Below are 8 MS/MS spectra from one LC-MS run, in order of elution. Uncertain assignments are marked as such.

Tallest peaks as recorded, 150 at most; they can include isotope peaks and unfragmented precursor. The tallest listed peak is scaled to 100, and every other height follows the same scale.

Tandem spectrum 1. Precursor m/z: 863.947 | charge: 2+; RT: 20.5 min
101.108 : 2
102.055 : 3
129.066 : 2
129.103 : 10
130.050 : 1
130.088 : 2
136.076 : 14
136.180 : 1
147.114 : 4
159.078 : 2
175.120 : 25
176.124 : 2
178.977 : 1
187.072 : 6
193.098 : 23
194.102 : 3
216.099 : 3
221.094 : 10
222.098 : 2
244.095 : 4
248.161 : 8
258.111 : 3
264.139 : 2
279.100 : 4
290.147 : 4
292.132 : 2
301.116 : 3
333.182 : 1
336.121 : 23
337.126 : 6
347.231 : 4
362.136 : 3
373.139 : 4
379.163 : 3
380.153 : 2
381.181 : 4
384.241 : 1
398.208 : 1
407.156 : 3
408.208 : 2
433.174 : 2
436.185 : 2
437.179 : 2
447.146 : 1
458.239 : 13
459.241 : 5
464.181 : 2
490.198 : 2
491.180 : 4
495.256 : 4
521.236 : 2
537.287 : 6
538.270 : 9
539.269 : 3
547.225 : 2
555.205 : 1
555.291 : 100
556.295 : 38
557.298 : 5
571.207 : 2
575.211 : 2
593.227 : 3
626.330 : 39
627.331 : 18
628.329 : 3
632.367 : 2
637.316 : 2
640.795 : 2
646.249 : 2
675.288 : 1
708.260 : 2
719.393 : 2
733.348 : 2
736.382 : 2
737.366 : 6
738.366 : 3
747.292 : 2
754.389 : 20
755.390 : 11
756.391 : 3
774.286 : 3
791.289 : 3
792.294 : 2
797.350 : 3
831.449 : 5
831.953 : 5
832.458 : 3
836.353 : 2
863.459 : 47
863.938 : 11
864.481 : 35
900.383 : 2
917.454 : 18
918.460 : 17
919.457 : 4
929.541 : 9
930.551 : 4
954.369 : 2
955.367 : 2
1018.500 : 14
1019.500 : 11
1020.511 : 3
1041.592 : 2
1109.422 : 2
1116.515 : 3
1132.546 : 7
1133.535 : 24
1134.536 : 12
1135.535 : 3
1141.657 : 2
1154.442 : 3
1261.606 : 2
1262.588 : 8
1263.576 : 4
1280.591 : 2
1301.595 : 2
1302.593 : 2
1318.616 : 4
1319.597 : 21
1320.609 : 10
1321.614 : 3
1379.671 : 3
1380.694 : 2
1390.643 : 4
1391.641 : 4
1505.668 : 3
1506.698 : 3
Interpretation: KYETM[Oxidation]QPLSGEVVTK isolated at M+1 [0.65]; or another sequence or form [0.35]
Observed mass: 1725.879 Da (M+1 peak)
Peak labels:
147.114	y_1
248.161	y_2
347.231	y_3
632.367	y_6
719.393	y_7
929.541	y_9
797.350	b_6
1280.591	b_11
640.795	b_11^2
1379.671	b_12
129.103	y_1-18
130.088	y_1-17
1133.535	b_10-18
1262.588	b_11-18
101.108	a_1
831.449	precursor-64^2
102.055	imm(E)
136.076	imm(Y)
831.953	precursor-64^2 iso1
832.458	precursor-64^2 iso2
930.551	y_9 iso1
1134.536	b_10-18 iso1
1135.535	b_10-18 iso2

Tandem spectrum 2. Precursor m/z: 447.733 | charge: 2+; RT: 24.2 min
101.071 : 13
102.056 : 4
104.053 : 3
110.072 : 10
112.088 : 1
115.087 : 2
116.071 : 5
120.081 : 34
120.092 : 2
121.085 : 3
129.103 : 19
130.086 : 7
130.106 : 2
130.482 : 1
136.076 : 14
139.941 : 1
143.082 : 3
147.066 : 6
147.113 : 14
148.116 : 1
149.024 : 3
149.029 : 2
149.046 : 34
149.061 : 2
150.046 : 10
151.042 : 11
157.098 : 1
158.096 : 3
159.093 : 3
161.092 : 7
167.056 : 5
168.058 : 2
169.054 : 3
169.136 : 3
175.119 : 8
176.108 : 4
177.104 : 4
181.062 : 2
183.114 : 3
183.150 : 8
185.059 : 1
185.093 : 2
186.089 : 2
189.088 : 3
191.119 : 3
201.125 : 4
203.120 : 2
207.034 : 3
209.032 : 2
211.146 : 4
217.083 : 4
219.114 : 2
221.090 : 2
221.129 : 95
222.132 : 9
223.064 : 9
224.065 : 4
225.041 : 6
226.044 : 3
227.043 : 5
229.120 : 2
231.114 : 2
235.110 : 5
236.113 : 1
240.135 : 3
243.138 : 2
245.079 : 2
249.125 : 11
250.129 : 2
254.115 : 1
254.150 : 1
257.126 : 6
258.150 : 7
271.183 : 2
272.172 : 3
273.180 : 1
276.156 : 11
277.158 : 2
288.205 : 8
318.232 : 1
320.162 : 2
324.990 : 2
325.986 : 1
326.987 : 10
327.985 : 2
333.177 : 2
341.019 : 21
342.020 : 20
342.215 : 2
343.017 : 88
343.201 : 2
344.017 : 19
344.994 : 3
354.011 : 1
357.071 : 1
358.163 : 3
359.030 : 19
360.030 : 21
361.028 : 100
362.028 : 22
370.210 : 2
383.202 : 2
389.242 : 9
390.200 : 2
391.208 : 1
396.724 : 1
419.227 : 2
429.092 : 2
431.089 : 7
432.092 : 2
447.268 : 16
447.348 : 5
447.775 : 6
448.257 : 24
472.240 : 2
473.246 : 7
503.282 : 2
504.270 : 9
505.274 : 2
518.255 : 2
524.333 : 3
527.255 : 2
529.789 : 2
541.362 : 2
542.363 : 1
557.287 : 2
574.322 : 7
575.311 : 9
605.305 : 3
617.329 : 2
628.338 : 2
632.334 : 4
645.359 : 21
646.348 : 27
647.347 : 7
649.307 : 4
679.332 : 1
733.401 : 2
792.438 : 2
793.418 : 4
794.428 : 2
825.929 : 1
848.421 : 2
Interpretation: TFAAN[Deamidated]LEK [0.99]
Matched intensity: 28% | Cleavages seen: 7 of 7 | Observed mass: 893.451 Da | Stretches of unproven order: none
Peak labels:
147.113	y_1
276.156	y_2
389.242	y_3
504.270	y_4
575.311	y_5
646.348	y_6
793.418	y_7
249.125	b_2
320.162	b_3
129.103	y_1-18
130.086	y_1-17
258.150	y_2-18
557.287	y_5-18
628.338	y_6-18
231.114	b_2-18
221.129	a_2
358.163	internal N[Deamidated]LE
102.056	imm(E)
120.081	imm(F)
121.085	imm(F) iso1
130.106	y_1-18 iso1
148.116	y_1 iso1
222.132	a_2 iso1
250.129	b_2 iso1
277.158	y_2 iso1
505.274	y_4 iso1
647.347	y_6 iso1
794.428	y_7 iso1

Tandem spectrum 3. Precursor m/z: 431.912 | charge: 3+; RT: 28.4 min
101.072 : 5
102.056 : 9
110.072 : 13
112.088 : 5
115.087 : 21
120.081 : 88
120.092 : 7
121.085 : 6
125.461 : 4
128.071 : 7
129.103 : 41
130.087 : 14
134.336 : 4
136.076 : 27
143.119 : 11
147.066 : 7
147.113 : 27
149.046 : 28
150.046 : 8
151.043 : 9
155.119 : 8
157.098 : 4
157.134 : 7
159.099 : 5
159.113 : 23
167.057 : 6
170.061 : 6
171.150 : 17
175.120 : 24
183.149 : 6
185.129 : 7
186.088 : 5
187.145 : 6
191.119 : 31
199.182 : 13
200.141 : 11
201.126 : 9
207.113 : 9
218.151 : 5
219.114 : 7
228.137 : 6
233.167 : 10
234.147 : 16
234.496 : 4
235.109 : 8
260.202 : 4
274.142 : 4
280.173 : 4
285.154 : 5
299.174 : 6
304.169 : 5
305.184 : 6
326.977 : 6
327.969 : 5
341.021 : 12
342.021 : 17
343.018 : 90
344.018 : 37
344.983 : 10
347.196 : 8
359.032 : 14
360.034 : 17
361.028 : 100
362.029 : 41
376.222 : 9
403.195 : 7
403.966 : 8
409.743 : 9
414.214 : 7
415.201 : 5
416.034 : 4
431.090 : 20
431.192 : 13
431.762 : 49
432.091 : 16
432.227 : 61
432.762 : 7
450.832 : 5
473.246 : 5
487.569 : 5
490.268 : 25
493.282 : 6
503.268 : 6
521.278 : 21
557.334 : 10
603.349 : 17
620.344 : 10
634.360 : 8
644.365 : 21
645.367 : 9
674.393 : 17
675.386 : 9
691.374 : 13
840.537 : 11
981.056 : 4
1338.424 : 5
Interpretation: KSSFAVALNAASK [0.99]
Matched intensity: 24% | Cleavages seen: 8 of 12 | Observed mass: 1292.714 Da | Stretches of unproven order: K1-A5
Peak labels:
147.113	y_1
234.147	y_2
305.184	y_3
376.222	y_4
490.268	y_5
603.349	y_6
674.393	y_7
521.278	b_5
620.344	b_6
691.374	b_7
129.103	y_1-18
130.087	y_1-17
473.246	y_5-17
285.154	b_3-18
503.268	b_5-18
493.282	a_5
299.174	internal ALN
120.081	imm(F)
121.085	imm(F) iso1

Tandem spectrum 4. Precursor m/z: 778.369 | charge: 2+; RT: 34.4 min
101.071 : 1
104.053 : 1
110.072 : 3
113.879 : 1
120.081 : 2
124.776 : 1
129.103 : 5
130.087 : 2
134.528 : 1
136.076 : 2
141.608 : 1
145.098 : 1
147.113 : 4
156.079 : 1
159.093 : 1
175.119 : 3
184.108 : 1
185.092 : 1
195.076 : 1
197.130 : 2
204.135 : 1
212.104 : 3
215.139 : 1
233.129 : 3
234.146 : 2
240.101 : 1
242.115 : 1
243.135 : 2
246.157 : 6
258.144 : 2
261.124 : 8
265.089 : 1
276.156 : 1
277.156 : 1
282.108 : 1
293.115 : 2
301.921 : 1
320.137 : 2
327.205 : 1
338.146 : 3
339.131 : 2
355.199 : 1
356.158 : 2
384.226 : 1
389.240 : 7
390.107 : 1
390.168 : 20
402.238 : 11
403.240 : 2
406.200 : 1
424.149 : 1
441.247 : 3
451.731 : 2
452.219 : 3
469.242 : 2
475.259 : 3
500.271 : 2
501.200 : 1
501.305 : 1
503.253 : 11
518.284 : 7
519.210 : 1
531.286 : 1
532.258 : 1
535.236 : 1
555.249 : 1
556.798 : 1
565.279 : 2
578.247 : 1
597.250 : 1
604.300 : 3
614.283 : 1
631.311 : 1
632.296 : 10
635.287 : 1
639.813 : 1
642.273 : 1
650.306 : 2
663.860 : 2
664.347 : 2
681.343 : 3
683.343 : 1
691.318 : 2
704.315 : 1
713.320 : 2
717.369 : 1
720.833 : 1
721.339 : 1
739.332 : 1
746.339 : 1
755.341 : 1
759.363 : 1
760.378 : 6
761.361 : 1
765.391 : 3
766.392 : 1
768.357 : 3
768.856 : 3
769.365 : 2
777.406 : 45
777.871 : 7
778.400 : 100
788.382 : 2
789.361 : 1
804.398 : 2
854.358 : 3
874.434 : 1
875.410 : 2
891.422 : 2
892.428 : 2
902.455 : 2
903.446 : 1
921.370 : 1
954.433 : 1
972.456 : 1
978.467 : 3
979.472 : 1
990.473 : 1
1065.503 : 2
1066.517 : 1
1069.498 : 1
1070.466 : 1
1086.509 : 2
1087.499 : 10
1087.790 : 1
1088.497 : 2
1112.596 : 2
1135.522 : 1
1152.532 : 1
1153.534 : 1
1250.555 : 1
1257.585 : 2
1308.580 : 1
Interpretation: NPSGLPDSPLNDN[Deamidated]SK [0.50]; or NPSGLPDSPLN[Deamidated]DNSK [0.45]
Observed mass: 1554.723 Da
Peak labels, assuming the first:
147.113	y_1
234.146	y_2
578.247	y_5
788.382	y_7
875.410	y_8
1087.499	y_10
1257.585	y_12
212.104	b_2
356.158	b_4
469.242	b_5
768.357	b_8
129.103	y_1-18
130.087	y_1-17
1069.498	y_10-18
1070.466	y_10-17
195.076	b_2-17
282.108	b_3-17
338.146	b_4-18
339.131	b_4-17
452.219	b_5-17
184.108	a_2
441.247	a_5
242.115	internal PSG
258.144	internal SGL
355.199	internal PSGL
642.273	internal PLNDN[Deamidated]S
769.365	b_8 iso1
1088.497	y_10 iso1

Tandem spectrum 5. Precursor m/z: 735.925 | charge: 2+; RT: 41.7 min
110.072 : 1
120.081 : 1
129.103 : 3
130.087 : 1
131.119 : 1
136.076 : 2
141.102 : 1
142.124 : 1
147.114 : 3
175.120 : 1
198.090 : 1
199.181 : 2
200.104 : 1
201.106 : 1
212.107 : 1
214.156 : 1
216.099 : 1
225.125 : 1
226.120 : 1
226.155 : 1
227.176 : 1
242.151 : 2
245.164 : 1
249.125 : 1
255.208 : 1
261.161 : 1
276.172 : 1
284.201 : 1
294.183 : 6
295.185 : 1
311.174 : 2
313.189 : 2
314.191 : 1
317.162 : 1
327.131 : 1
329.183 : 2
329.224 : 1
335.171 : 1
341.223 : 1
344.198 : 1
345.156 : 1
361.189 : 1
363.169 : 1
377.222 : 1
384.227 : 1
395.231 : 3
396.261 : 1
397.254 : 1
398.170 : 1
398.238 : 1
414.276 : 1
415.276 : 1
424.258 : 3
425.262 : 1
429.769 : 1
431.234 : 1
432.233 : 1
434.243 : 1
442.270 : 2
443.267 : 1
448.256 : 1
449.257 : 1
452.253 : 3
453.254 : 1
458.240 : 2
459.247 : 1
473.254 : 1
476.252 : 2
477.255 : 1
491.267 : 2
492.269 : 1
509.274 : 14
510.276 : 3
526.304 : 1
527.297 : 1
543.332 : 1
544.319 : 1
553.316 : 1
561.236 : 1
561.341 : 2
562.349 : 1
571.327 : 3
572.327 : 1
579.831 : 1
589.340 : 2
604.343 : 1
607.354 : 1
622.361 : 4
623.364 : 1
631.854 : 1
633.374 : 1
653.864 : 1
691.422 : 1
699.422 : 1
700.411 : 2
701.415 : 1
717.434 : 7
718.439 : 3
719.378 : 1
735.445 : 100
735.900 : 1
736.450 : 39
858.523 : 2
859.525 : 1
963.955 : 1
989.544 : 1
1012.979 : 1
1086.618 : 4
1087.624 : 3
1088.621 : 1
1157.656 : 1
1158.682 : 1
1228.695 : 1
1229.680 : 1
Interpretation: LQAAPMPKPTLFR isolated at M+1 [0.99]
Matched intensity: 9% | Cleavages seen: 6 of 12 | Observed mass: 1469.835 Da (M+1 peak) | Stretches of unproven order: L1-Q2, P5-M6, P7-K8, P9-F12
Peak labels:
175.120	y_1
633.374	y_5
858.523	y_7
429.769	y_7^2
1086.618	y_9
1157.656	y_10
1228.695	y_11
242.151	b_2
313.189	b_3
384.227	b_4
225.125	b_2-17
214.156	a_2
424.258	internal PKPT
120.081	imm(F)
314.191	b_3 iso1
425.262	internal PKPT iso1
859.525	y_7 iso1
1087.624	y_9 iso1
1088.621	y_9 iso2

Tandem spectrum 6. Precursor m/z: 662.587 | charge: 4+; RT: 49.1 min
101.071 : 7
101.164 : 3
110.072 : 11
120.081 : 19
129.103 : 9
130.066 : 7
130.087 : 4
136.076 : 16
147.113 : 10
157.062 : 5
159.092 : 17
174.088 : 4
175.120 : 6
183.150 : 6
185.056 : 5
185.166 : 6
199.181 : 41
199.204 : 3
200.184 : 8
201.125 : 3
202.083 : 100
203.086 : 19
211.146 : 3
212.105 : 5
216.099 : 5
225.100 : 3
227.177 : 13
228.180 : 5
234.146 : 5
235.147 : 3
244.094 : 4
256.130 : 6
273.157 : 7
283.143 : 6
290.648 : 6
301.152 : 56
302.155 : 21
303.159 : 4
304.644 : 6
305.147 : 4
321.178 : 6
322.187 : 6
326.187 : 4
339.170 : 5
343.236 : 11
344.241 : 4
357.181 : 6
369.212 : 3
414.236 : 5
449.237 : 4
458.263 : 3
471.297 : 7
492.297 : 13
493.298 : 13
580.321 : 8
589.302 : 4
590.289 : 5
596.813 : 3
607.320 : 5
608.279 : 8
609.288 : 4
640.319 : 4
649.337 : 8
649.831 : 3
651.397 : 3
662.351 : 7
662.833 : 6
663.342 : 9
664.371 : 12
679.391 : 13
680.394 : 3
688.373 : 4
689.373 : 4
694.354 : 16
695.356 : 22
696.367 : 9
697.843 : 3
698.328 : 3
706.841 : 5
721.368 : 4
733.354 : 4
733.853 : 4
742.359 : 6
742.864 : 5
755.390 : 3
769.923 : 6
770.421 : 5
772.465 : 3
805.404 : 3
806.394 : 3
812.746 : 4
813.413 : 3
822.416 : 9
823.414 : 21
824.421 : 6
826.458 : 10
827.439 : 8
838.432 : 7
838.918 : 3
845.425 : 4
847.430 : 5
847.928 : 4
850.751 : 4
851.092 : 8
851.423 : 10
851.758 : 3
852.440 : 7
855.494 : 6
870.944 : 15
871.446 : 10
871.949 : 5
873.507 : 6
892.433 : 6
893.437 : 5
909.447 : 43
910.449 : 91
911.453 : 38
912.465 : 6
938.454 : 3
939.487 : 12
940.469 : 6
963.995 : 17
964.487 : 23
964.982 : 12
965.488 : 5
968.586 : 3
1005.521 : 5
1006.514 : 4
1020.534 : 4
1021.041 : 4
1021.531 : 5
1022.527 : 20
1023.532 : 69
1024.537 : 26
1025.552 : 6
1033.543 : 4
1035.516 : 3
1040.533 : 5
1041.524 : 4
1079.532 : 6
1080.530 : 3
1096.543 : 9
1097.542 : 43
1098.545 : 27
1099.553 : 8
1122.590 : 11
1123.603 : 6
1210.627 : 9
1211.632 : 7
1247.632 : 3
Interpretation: PNATSHIWSDFTTRPSSLSIQSSK [0.90]
Matched intensity: 16% | Cleavages seen: 14 of 23 | Observed mass: 2646.319 Da | Stretches of unproven order: S5-H6, F11-R14, P15-I20
Peak labels:
147.113	y_1
234.146	y_2
321.178	y_3
449.237	y_4
1033.543	y_10
769.923	y_14^2
827.439	y_15^2
870.944	y_16^2
963.995	y_17^2
1020.534	y_18^2
755.390	y_20^3
812.746	y_22^3
850.751	y_23^3
212.105	b_2
283.143	b_3
608.279	b_6
304.644	b_6^2
721.368	b_7
805.404	b_22^3
129.103	y_1-18
130.087	y_1-17
101.071	imm(Q)
110.072	imm(H)
120.081	imm(F)
159.092	imm(W)
305.147	b_6^2 iso1
609.288	b_6 iso1
770.421	y_14^2 iso1
851.092	y_23^3 iso1
851.423	y_23^3 iso2
851.758	y_23^3 iso3
871.446	y_16^2 iso1
871.949	y_16^2 iso2
1021.041	y_18^2 iso1

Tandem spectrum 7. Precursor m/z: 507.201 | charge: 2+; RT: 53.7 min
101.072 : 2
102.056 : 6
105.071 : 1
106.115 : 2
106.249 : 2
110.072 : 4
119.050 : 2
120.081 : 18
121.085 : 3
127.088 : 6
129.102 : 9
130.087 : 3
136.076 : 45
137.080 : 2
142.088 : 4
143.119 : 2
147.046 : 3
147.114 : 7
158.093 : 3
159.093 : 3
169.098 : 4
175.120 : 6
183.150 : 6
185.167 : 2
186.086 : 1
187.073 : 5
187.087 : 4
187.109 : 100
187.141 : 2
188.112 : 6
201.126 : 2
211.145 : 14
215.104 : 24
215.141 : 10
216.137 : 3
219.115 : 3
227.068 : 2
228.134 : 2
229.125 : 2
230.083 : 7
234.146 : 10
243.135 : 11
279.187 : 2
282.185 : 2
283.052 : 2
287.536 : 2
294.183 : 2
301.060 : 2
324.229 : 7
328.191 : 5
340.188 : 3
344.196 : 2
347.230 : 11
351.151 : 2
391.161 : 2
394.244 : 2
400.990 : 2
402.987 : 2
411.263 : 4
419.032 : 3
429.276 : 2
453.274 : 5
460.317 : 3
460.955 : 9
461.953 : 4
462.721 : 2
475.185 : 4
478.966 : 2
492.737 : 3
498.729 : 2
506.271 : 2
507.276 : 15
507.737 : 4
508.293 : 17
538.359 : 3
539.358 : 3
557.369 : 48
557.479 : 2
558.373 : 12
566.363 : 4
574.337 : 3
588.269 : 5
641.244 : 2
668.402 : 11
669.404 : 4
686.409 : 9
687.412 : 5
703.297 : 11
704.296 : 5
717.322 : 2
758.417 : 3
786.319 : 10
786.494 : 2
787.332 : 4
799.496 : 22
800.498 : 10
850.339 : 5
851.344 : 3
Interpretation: YM[Oxidation]DLFTEG and a sodium ion in place of a proton (+21.982 Da), position not fixed by the fragments [0.55]; or another sequence or form [0.45]
Observed mass: 1012.387 Da
Peak labels:
227.068	y_2
475.185	y_4
588.269	y_5
703.297	y_6
850.339	y_7
120.081	imm(F)
136.076	imm(Y)
121.085	imm(F) iso1
137.080	imm(Y) iso1
704.296	y_6 iso1
851.344	y_7 iso1

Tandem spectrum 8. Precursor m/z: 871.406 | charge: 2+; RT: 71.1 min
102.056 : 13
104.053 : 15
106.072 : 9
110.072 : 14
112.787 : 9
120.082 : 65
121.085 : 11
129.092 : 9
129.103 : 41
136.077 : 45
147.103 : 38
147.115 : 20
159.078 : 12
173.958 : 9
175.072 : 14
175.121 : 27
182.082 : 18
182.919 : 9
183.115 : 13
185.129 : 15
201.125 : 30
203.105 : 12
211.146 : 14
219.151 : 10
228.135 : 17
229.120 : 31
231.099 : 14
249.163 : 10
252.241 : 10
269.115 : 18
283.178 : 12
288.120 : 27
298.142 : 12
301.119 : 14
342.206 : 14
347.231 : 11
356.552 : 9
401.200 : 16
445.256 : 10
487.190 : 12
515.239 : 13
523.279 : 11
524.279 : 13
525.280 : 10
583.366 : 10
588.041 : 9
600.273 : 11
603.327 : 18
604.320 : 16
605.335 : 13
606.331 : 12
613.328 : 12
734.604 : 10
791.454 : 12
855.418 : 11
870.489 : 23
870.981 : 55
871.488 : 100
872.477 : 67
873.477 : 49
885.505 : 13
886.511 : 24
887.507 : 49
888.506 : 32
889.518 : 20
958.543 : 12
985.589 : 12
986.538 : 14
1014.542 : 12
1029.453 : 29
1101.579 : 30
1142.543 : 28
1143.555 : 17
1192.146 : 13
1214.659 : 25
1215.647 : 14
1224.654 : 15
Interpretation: TGEIAAGDEANILMSSY [0.99]
Matched intensity: 17% | Cleavages seen: 8 of 16 | Observed mass: 1740.797 Da | Stretches of unproven order: T1-G2, A5-N11, M14-S15
Peak labels:
182.082	y_1
269.115	y_2
487.190	y_4
600.273	y_5
159.078	b_2
288.120	b_3
401.200	b_4
1029.453	b_11
1142.543	b_12
102.056	imm(E)
104.053	imm(M)
136.077	imm(Y)
1143.555	b_12 iso1

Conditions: Material from Saccharomyces cerevisiae was analysed. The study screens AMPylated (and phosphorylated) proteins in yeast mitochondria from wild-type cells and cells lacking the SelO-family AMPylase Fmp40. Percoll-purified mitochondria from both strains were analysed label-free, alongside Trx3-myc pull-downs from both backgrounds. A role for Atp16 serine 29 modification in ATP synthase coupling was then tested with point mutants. The sample: material: mitochondria; genotype: fmp40 deletion; method: Orbitrap Exploris 480, DDA positive mode. The proteins had been digested by trypsin. Spectra were acquired by HCD fragmentation.